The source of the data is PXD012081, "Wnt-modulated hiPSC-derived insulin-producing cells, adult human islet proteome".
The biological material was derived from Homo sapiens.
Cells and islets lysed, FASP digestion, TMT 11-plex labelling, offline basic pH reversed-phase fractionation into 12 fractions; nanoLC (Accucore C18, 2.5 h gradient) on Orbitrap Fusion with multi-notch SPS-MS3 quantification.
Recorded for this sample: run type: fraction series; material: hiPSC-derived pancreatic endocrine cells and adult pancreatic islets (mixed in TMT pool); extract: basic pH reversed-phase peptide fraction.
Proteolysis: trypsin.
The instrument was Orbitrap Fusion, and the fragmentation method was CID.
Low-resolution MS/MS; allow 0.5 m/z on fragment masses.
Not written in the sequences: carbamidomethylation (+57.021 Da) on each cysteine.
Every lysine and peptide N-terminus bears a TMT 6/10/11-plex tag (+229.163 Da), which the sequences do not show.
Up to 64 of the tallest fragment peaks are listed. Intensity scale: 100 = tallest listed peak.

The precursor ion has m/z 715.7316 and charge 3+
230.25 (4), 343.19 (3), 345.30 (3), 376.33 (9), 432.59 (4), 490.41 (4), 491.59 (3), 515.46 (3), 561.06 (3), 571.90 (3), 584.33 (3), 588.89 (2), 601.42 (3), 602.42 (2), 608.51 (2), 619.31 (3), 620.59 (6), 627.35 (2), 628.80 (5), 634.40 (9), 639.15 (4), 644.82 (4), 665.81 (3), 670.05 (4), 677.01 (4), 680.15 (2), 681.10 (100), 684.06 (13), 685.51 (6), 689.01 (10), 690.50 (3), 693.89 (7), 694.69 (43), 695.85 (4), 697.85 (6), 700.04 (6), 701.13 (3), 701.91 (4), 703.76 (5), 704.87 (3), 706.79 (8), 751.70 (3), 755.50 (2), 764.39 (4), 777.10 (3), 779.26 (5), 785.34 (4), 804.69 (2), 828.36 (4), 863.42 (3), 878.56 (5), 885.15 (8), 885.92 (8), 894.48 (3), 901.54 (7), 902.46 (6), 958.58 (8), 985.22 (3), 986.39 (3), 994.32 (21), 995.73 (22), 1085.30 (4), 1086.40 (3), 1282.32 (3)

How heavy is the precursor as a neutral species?
The expression (m/z − 1.00728) × 3 evaluates to 2144.173 Da.

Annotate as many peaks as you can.
y1 +K: 376.33
y3 +QD: 619.31
y5 +VC: 878.56
b1 +I: 343.19
b5^2: 561.06
b6^2 +F: 634.40
b7^2 +V: 684.06
b10^2 +CQD: 885.15
y3-H2O: 601.42

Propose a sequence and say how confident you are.
IYKPCFVCQDK (99%)

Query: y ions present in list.
y1, y3 and y5.

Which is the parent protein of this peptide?
Retinoic acid receptor alpha (RARA, P10276), residues 84 to 94.

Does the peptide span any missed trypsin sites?
None present.

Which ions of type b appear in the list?
b1, b5, b6, b7 and b10.